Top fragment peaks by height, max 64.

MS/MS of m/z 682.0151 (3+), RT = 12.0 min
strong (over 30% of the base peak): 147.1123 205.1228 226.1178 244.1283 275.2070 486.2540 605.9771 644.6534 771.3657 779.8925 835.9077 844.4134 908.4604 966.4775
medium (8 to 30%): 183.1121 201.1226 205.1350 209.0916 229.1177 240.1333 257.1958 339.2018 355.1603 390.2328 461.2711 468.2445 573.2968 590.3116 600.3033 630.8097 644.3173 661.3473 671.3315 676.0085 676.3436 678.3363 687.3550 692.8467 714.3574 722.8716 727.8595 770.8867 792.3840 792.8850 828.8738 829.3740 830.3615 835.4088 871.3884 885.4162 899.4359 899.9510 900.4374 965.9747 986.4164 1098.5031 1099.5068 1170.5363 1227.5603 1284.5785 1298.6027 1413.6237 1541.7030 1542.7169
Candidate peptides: {"LDKENAIDRAEQAEADKK": "tentative", "LDKENALDRAEQAEADKK": "tentative"}
These differ only by I and L, which have the same mass.
Neutral mass: 2043.023 Da
Interpreted peaks for the leading candidate:
147.1123	y1
275.2070	y2
390.2328	y3
461.2711	y4
590.3116	y5
661.3473	y6
573.2968	y10²⁺
630.8097	y11²⁺
687.3550	y12²⁺
722.8716	y13²⁺
779.8925	y14²⁺
844.4134	y15²⁺
908.4604	y16²⁺
605.9771	y16³⁺
965.9747	y17²⁺
229.1177	b2
486.2540	b4
671.3315	b6
899.4359	b8
727.8595	b13²⁺
792.3840	b14²⁺
885.4162	b16²⁺
257.1958	y2-H2O
644.3173	y6-NH3
900.4374	y8-H2O
714.3574	y13-NH3²⁺
770.8867	y14-H2O²⁺
835.4088	y15-H2O²⁺
835.9077	y15-NH3²⁺
899.9510	y16-NH3²⁺
339.2018	b3-H2O
468.2445	b4-H2O
201.1226	a2
676.0085	parent-H2O³⁺
676.3436	parent-NH3³⁺
244.1283	internal DK
792.8850	b14²⁺ M+1
966.4775	y17²⁺ M+1

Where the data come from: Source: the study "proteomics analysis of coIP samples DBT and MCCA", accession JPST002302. The sample under study is from Mus musculus. Protein cleavage by trypsin. Instrument: Q Exactive, HCD.